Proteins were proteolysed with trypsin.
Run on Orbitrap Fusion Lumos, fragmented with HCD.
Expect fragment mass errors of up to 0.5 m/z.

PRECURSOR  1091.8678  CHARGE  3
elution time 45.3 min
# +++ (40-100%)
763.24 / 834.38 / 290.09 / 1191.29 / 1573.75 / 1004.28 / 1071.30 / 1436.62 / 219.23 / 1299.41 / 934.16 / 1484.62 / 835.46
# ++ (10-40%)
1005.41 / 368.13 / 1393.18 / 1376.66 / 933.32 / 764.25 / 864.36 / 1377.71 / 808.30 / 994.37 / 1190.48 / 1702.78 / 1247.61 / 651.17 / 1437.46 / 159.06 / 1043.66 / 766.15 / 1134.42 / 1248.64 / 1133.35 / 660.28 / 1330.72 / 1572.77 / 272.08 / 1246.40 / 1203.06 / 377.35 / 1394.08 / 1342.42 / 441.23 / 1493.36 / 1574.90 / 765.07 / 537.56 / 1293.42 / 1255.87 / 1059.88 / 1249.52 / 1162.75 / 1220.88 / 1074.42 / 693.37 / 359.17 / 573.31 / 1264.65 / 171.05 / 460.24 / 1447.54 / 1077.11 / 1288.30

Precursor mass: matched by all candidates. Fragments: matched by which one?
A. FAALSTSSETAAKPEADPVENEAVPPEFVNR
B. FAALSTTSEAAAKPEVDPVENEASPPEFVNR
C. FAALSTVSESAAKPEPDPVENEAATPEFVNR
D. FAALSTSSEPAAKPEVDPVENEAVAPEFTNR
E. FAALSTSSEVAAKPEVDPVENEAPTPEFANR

Select D (FAALSTSSEPAAKPEVDPVENEAVAPEFTNR). Compare the matched b and y ions: 8 for A, 10 for B, 13 for C, 19 for D and 9 for E.

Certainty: 0.99
Marked peaks:
763.24: y6
834.38: y7
290.09: b3
1004.28: y9
1071.30: y19++ or b21++
1436.62: y27++
219.23: b2
835.46: y7 M+1
1005.41: y9 M+1
1376.66: y12
933.32: y8
764.25: y6 M+1
1377.71: y12 M+1
1190.48: y22++
1247.61: y11
1248.64: y11 M+1
1133.35: b12 or y10
660.28: b7-H2O
1330.72: a14
1572.77: y14
272.08: b3-H2O or y2-NH3
1342.42: y25++
1493.36: b29++
1255.87: b25++
1220.88: b24++
573.31: b6-H2O